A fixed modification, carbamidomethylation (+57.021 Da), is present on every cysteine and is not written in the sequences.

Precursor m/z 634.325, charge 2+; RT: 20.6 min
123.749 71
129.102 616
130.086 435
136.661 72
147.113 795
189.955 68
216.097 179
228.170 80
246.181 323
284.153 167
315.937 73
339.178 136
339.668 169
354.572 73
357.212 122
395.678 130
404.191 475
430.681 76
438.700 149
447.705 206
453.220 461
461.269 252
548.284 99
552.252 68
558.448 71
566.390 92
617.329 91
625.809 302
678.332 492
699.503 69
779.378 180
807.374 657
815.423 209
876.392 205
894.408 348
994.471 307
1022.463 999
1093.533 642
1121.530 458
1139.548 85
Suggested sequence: (pyro)-QARNPQESQVK (near certain, 99%)
Mods: cyclisation to pyroglutamate on the N-terminus | Elemental formula: C52H86N18O19 | Theoretical neutral mass: 1266.6317 Da | Share of listed intensity explained: 89% | Backbone bonds with an ion: 7 of 10 | From protein: Sequestosome-1-like isoform X1 (LOC113496361, A0A7E5VT66) | Protein positions: 287-297 | Organism: Trichoplusia ni | Observed mass: 1266.635 Da | Order not shown by the fragments: Q1-R3, P5-Q6
Peaks accounted for:
123.749 71 unassigned
129.102 616 y1-H2O
130.086 435 y1-NH3
136.661 72 unassigned
147.113 795 y1
189.955 68 unassigned
216.097 179 int. SQ
228.170 80 y2-H2O
246.181 323 y2
284.153 167 unassigned
315.937 73 unassigned
339.178 136 b3
339.668 169 b6^2
354.572 73 unassigned
357.212 122 y3-NH3
395.678 130 b7-NH3^2
404.191 475 b7^2
430.681 76 unassigned
438.700 149 b8-H2O^2
447.705 206 b8^2
453.220 461 b4
461.269 252 y4
548.284 99 unassigned
552.252 68 unassigned
558.448 71 unassigned
566.390 92 unassigned
617.329 91 unassigned
625.809 302 parent-NH3^2
678.332 492 b6
699.503 69 unassigned
779.378 180 a7
807.374 657 b7
815.423 209 y7
876.392 205 b8-H2O
894.408 348 b8
994.471 307 a9
1022.463 999 b9
1093.533 642 a10
1121.530 458 b10
1139.548 85 unassigned

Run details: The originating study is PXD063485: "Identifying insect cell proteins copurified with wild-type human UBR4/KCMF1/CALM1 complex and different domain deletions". Material from Trichoplusia ni was analysed. Experimental condition: strain: High Five cells; material: purified recombinant human UBR4/KCMF1/CALM1 complex with copurified insect proteins; extract: HisTrap affinity and size-exclusion purification. The proteins were cleaved with trypsin. MS2 spectra: HCD, acquired on Orbitrap Exploris 480.